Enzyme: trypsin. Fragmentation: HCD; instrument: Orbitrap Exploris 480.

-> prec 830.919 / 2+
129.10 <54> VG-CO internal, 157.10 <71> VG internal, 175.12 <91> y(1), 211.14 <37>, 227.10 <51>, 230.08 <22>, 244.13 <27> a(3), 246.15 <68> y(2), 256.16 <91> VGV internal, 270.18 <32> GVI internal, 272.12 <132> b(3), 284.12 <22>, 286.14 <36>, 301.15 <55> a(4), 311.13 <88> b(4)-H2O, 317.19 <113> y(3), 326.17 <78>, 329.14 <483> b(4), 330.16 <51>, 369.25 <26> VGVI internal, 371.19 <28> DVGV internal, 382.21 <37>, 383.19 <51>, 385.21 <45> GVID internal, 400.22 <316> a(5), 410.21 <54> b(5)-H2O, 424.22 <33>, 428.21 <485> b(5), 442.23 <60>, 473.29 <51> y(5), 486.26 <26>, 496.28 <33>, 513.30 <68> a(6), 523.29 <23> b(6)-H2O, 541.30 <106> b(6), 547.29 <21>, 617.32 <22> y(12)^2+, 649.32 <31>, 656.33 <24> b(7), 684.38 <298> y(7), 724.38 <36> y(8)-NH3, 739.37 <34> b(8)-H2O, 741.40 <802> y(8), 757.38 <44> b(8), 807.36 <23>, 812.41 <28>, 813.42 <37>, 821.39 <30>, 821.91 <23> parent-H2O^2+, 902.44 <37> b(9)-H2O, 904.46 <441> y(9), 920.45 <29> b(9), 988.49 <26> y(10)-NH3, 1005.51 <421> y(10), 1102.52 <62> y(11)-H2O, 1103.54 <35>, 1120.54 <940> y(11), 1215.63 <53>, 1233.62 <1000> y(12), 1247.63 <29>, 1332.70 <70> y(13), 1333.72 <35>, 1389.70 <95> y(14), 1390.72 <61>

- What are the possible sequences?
  GDVGVIDTYGPNGVAAR - secure

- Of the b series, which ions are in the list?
  b3, b4, b5, b6, b7, b8 and b9.

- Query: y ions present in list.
  y1, y2, y3, y5, y7, y8, y9, y10, y11, y12, y13 and y14.